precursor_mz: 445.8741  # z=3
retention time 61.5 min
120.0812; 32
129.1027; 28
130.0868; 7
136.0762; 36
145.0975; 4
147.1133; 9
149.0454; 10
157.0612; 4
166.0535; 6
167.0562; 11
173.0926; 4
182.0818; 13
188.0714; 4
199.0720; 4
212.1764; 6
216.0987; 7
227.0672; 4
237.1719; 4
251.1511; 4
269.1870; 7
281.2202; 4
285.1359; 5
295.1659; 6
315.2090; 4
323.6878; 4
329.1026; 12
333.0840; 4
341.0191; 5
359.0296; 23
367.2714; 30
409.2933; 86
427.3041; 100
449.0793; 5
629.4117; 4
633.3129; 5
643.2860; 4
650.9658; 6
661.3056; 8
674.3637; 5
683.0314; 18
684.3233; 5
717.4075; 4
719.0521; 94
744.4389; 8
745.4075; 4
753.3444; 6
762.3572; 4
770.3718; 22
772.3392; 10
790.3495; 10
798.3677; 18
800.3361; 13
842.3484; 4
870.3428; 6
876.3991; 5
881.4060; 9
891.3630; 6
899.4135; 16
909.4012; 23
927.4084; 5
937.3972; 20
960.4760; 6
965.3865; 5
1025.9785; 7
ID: NENERNFHIY [fairly confident]
Modified residues: none | Elemental formula: C58H82N18O19 | Calculated mass: 1334.6004 Da | Intensity explained: 13% | Observed mass: 1334.600 Da
Annotated peaks:
y1	182.0818
y2	295.1659
b5	643.2860
y7-H2O	960.4760
b2-NH3	227.0672
a2	216.0987
Imm-F	120.0812
Imm-Y	136.0762

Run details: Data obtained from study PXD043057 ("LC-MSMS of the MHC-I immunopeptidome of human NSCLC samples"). Species sampled: Homo sapiens. Conditions of this sample: material: lung tumor tissue; clinical group: non-small cell lung carcinoma; extract: MHC class I immunoprecipitation (W6/32), eluted peptides. Prep note: protease digestion skipped. The experiment used orbitrap as its mass spectrometer.